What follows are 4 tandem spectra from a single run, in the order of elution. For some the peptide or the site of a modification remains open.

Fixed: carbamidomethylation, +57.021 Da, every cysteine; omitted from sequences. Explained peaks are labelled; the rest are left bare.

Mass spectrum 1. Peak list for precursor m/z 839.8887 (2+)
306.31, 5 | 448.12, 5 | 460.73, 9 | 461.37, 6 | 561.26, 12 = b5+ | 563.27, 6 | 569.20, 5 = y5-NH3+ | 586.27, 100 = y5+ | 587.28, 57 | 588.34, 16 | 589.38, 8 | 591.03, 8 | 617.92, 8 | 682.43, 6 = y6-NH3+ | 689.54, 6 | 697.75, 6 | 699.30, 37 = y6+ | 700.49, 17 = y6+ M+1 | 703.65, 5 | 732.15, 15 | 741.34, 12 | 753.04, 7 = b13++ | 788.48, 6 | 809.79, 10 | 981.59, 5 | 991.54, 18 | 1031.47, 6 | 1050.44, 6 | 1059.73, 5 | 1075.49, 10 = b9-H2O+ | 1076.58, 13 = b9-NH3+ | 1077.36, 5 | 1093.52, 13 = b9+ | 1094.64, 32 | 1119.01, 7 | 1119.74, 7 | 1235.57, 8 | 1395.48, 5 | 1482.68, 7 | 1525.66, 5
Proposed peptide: TPSCDQYKLPGCPR
Certainty: 90%
Close rivals: nothing close
Cleavages seen: 4 of 13
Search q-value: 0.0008
Stretches of unproven order: T1-D5, Q6-K8, P10-P13

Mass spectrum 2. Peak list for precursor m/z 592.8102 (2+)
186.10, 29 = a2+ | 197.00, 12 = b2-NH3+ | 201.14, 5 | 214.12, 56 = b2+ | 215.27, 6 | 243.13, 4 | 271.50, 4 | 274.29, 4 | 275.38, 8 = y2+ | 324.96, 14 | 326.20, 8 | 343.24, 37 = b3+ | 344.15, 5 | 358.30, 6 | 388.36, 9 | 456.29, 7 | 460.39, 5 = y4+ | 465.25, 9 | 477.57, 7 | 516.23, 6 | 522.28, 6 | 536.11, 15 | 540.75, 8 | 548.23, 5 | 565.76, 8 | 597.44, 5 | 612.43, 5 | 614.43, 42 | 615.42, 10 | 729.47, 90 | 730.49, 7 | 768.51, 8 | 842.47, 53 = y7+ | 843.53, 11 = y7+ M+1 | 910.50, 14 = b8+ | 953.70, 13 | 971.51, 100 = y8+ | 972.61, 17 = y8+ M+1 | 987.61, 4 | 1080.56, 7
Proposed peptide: RGEREPGQQK
Certainty: 80%
Close rivals: nothing close

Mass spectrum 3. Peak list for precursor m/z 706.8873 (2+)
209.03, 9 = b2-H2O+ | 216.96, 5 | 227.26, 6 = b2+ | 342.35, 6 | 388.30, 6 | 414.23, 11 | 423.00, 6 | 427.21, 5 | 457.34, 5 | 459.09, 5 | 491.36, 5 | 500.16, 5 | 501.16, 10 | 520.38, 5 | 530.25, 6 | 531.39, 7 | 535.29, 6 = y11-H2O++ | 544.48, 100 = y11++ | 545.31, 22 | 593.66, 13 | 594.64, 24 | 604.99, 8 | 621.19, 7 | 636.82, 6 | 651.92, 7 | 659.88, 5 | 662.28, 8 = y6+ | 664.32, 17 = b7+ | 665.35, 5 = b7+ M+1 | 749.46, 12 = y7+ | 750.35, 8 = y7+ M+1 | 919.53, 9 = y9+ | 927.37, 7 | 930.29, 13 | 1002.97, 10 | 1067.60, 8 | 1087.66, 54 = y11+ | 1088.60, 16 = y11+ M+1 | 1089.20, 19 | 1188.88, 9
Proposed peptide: LLVPAGISEGETAR
Certainty: 90%
Close rivals: nothing close
Cleavages seen: 5 of 13
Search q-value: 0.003
Stretches of unproven order: P4-A5, G6-I7, E9-R14

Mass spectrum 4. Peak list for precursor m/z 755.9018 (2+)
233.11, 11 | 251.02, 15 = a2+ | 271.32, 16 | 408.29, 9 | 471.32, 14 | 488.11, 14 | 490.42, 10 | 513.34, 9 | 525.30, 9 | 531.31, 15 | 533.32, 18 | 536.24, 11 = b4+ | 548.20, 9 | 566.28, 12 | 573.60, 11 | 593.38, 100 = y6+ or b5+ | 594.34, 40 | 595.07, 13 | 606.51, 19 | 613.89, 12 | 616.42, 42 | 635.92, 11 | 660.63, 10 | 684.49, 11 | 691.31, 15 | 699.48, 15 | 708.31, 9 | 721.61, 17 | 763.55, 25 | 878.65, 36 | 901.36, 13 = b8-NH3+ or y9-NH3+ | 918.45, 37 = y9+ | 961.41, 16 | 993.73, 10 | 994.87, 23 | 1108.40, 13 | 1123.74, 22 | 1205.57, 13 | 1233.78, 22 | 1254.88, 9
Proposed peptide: YDRTGIVLSANSSK
Certainty: 30%
Close rivals: M[Oxidation]ELKADQLYKQK, 10%
More than one peptide fits the precursor and some of the fragments.

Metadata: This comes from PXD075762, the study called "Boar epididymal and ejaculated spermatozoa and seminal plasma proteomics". Material from Sus scrofa domesticus was analysed. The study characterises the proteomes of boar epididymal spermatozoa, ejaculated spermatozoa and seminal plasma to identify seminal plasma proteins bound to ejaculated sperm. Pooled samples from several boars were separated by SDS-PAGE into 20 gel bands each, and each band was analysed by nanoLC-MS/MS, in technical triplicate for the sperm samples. Experimental condition: strain: Pietrain; material: epididymal spermatozoa; health: mature fertile; fraction: gel band 20; extract: SDS extraction, SDS-PAGE in-gel tryptic digest. Enzyme used for proteolysis: trypsin. Instrument: LTQ Orbitrap Velos (fragmentation by CID). Low-resolution MS/MS; allow 0.5 m/z on fragment masses.